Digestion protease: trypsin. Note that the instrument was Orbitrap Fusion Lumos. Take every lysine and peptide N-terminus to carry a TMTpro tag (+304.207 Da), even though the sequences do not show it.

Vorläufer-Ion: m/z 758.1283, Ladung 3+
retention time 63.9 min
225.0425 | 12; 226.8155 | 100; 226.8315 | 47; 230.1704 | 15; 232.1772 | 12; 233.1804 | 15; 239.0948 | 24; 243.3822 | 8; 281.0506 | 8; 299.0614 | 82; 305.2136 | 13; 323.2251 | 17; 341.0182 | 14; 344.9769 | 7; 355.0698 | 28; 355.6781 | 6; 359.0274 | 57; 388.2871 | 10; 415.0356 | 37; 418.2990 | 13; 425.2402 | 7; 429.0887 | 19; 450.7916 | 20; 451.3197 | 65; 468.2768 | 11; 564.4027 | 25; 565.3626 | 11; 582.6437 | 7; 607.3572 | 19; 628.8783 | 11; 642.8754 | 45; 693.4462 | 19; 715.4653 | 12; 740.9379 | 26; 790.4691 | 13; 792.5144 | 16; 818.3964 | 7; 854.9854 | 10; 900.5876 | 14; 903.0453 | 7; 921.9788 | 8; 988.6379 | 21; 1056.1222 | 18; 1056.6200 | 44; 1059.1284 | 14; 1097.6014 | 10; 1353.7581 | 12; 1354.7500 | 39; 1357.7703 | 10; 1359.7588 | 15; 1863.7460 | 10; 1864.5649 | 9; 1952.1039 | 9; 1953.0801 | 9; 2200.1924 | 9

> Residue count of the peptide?
It contains 12 residues.

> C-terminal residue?
Lysine, K.

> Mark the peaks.
451.3197 y1
564.4027 y2
693.4462 y3
792.5144 y4
988.6379 y6
903.0453 y11²⁺
468.2768 b1
900.5876 b2
450.7916 b2²⁺
607.3572 b5²⁺
642.8754 b6²⁺
740.9379 b8²⁺
790.4691 b9²⁺
854.9854 b10²⁺
425.2402 internal PVVE
305.2136 intact tag

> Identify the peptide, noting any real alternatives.
YKPESAPVVEIK 0.99